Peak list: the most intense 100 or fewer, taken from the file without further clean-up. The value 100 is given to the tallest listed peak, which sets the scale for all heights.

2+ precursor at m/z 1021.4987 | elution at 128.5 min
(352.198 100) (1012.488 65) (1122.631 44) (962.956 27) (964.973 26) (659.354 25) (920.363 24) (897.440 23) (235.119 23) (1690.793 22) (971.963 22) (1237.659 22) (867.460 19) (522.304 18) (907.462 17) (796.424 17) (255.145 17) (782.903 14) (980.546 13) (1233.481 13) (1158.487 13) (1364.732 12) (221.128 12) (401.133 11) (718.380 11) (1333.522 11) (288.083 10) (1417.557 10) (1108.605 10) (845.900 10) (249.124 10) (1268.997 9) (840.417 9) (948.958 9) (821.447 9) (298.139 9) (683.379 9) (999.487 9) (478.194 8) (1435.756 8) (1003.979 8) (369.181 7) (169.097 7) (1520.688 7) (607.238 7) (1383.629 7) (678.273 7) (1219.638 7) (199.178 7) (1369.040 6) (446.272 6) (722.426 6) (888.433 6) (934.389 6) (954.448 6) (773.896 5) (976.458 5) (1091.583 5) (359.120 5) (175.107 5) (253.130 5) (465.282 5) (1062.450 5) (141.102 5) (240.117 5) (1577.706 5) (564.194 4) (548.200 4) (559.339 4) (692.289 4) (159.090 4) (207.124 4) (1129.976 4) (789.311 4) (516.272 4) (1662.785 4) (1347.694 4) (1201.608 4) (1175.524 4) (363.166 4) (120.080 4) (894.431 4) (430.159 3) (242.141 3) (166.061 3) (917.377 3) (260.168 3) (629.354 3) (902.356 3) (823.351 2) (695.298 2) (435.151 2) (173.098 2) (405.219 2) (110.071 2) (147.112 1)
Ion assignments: 255.145 y2, 352.198 y3, 465.282 y4, 522.304 y5, 796.424 y7, 867.460 y8, 980.546 y9, 1108.605 y10, 1435.756 y13, 718.380 y13++, 782.903 y14++, 840.417 y15++, 897.440 y16++, 249.124 b2, 363.166 b3, 478.194 b4, 607.238 b5, 678.273 b6, 934.389 b8, 1062.450 b9, 1175.524 b10, 1383.629 b12, 1520.688 b13, 1577.706 b14, 1690.793 b15, 845.900 b15++, 894.431 b16++, 962.956 b17++, 1091.583 y10-NH3, 1219.638 y11-NH3, 1347.694 y12-NH3, 773.896 y14-H2O++, 1662.785 y15-NH3, 888.433 y16-H2O++, 789.311 b7-NH3, 954.448 b17-NH3++, 221.128 a2, 1012.488 prec-H2O++, 207.124 PH-CO internal, 235.119 PH internal, 359.120 NDE internal, 430.159 NDEA internal, 110.071 imm(H), 120.080 imm(F)
Peptide: TFNDEAQQQLAHHGLPHV
How sure: 0.99
Mods: none
Molecular formula: C89H132N28O28
Calculated mass: 2040.9766 Da
Precursor error: +3.1 ppm
Share of listed intensity explained: 55%
From protein: GLOBIN domain-containing protein (HPBE_LOCUS8958, A0A183FNA3)
Species: Heligmosomoides polygyrus
Measured neutral mass: 2040.983 Da
Cleavage: one end was not made by the enzyme

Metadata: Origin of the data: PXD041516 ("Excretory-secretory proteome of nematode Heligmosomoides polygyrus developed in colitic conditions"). Sample source (organism): Heligmosomoides polygyrus bakeri. Experimental condition: material: excretory-secretory products; time: L4 stage (6 days post infection). Enzyme: trypsin. Data acquired on LTQ Orbitrap Elite.